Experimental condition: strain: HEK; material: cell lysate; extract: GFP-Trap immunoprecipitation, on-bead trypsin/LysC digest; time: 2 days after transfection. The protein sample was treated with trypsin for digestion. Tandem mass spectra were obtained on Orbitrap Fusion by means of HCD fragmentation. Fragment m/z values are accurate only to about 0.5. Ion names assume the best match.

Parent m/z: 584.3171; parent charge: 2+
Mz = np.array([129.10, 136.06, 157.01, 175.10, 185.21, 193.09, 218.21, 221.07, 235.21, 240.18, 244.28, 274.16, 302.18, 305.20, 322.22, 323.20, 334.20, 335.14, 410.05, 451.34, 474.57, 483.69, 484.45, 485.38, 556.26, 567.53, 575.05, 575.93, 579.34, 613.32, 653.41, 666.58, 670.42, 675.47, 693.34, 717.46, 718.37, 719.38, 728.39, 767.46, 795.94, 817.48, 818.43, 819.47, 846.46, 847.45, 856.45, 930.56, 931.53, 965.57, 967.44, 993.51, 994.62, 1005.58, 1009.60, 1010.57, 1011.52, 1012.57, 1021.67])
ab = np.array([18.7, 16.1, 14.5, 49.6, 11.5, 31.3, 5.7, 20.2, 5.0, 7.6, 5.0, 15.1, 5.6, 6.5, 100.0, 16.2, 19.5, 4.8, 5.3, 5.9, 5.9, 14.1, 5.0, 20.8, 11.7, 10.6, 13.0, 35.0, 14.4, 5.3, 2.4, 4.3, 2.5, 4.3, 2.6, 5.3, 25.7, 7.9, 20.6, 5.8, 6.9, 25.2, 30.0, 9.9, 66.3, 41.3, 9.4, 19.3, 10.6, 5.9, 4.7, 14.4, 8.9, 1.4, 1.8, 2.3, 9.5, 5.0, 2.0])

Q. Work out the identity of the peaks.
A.
mz,ion
175.10,y(1)+
322.22,y(2)+
451.34,y(3)+
579.34,y(4)+
221.07,b(2)+
334.20,b(3)+
846.46,b(7)+
993.51,b(8)+
305.20,y(2)-NH3+
718.37,y(5)-NH3+
817.48,y(6)-NH3+
930.56,y(7)-NH3+
193.09,a(2)+
818.43,a(7)+
965.57,a(8)+
136.06,imm. Y
719.38,y(5)-NH3+ isotope
847.45,b(7)+ isotope
931.53,y(7)-NH3+ isotope
994.62,b(8)+ isotope

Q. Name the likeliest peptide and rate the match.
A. GYLVRQEFR
Confidence in the match: firm
Next best: none